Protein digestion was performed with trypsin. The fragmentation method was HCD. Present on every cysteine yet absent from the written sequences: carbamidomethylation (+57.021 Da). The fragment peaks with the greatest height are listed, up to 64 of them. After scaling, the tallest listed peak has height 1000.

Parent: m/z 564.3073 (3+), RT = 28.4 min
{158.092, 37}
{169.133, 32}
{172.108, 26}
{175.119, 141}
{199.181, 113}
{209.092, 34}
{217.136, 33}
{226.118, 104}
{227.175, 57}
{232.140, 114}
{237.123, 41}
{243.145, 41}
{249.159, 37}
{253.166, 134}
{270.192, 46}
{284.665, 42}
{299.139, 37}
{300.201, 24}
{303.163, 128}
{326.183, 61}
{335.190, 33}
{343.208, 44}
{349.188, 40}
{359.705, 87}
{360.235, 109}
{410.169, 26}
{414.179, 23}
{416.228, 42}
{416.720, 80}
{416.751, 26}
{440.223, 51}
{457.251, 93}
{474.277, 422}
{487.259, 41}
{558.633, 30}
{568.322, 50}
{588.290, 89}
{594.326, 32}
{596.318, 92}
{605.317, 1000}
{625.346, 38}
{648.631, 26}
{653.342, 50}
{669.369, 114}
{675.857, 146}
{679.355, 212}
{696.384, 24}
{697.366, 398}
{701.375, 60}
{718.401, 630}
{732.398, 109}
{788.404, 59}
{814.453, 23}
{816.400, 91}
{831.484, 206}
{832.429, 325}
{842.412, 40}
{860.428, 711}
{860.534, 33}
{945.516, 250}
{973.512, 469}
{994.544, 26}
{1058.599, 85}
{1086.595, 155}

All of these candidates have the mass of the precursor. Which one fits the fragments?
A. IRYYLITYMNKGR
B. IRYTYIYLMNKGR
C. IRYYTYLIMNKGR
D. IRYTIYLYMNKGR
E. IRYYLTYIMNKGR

Answer: C

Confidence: high, 99%
Peak assignments: 158.09 -> y1-NH3; 172.11 -> y3-NH3^2; 175.12 -> y1; 199.18 -> int. LI-CO; 227.18 -> int. LI; 232.14 -> y2; 243.15 -> int. NK; 253.17 -> b2-NH3; 270.19 -> b2; 303.16 -> y5^2; 343.21 -> y3-NH3; 349.19 -> b5^2; 359.71 -> y6^2; 360.24 -> y3; 416.23 -> b3-NH3; 457.25 -> y4-NH3; 474.28 -> y4; 487.26 -> b7^2; 558.63 -> parent-NH3^3; 568.32 -> a4; 588.29 -> y5-NH3; 596.32 -> b4; 605.32 -> y5; 669.37 -> a5; 679.36 -> b5-H2O; 697.37 -> b5; 701.38 -> y6-NH3; 718.40 -> y6; 814.45 -> y7-NH3; 831.48 -> y7; 832.43 -> a6; 842.41 -> b6-H2O; 860.43 -> b6; 945.52 -> a7; 973.51 -> b7; 994.54 -> y8; 1058.60 -> a8; 1086.60 -> b8